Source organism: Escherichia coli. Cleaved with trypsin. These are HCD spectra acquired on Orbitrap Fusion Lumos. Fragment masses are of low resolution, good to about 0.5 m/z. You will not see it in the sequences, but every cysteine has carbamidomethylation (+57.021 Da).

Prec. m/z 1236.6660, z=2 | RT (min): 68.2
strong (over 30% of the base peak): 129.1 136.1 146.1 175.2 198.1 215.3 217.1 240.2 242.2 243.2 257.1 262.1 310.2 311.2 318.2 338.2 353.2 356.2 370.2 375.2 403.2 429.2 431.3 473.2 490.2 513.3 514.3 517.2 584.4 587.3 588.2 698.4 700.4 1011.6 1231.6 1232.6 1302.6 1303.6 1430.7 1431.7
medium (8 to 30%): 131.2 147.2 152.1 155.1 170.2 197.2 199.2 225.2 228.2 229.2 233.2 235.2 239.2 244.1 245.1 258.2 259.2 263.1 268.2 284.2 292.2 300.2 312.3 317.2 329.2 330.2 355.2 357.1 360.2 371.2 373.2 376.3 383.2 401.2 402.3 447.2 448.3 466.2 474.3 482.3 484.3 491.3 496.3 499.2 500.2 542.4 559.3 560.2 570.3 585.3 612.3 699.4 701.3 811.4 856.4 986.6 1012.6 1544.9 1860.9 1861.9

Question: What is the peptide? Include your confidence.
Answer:
1. ELLQQPGYIQAGYSLLNAPVAAR [secure, 99%]

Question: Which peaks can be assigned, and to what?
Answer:
ion	m/z
b2+	243.2
Imm-Y	136.1
y5+	513.3
y13+	1302.6
y12+	1231.6
y12+ 13C	1232.6
y6+	584.4
y10+	1011.6
b3-H2O+	338.2
y14+ 13C	1431.7
y14+	1430.7
y13+ 13C	1303.6
y7+	698.4
y1+	175.2
b3+	356.2
y8+	811.4
b4+	484.3
y10+ 13C	1012.6
y18+ 13C	1861.9
y7+ 13C	699.4
y3+	317.2
y3-NH3+	300.2
b2-H2O+	225.2
y5-NH3+	496.3
y18+	1860.9
b5+	612.3
b4-H2O+	466.2